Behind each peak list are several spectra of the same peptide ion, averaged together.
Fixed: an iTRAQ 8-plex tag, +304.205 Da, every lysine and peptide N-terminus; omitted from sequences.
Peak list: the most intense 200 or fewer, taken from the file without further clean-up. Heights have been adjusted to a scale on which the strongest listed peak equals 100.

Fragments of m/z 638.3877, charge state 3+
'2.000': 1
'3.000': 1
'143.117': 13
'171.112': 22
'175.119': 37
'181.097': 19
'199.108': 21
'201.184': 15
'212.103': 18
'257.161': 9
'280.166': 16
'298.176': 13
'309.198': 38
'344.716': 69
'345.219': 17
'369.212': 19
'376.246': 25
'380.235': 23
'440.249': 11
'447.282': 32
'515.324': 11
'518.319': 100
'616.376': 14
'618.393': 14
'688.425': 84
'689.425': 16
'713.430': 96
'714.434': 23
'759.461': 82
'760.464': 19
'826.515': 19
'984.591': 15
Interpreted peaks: 175.119: y1 +R, 515.324: y5, 616.376: y6 +T, 713.430: y7 +P, 826.515: y8 +I, 984.591: y10 +SA, 376.246: b1 +A, 447.282: b2 +A, 518.319: b3 +A, 688.425: b5 +VA, 759.461: b6 +A, 257.161: y2-NH3, 143.117: int AV-CO, 171.112: int AV, 181.097: int PT-H2O, 199.108: int PT, 280.166: int PTV-H2O, 298.176: int PTV, 369.212: int SAIP, 440.249: int PTVAA, 689.425: b5 isotope, 714.434: y7 isotope, 760.464: b6 isotope
Ranking:
  AAAVAAVASAIPTVAAVR, probability 0.99
Mods: only the fixed ones | Molecular formula: C78[13C]7H149N24[15N]O24 | Matched intensity: 79%

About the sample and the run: The origin of the sample is Arabidopsis thaliana. These are HCD spectra.